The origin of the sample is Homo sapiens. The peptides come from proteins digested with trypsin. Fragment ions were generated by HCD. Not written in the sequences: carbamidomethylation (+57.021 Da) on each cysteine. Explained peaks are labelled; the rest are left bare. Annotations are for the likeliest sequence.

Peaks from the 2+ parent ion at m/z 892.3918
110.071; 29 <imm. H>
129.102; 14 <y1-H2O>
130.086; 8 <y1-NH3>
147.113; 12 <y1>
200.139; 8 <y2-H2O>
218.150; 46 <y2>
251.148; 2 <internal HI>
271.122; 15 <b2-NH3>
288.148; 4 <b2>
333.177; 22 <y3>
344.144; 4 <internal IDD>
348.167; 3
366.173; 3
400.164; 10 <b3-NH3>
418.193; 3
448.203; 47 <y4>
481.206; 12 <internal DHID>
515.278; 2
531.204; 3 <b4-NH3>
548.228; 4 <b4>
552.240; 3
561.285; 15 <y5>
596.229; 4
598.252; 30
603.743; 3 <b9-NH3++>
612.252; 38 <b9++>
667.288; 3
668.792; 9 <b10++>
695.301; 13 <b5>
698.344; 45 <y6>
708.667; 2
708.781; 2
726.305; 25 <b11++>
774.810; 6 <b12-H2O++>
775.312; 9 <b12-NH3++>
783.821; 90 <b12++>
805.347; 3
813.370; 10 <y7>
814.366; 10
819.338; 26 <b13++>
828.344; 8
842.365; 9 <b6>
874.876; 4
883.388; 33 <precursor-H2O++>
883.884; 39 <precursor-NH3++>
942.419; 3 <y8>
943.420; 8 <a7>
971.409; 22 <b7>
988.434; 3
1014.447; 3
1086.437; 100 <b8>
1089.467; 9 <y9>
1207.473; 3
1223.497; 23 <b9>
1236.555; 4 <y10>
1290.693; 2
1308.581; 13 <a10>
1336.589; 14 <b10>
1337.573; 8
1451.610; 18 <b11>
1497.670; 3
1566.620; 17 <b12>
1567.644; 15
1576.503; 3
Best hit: MREMFFEDHIDDAK 99%
Mods: none | Error: -0.8 ppm | Explained intensity: 88% | Cleavages seen: 11 of 13 | Protein match: CCR4-NOT transcription complex subunit 7 (CNOT7, Q9UIV1) | Order taken from the database: M1-R2, E3-M4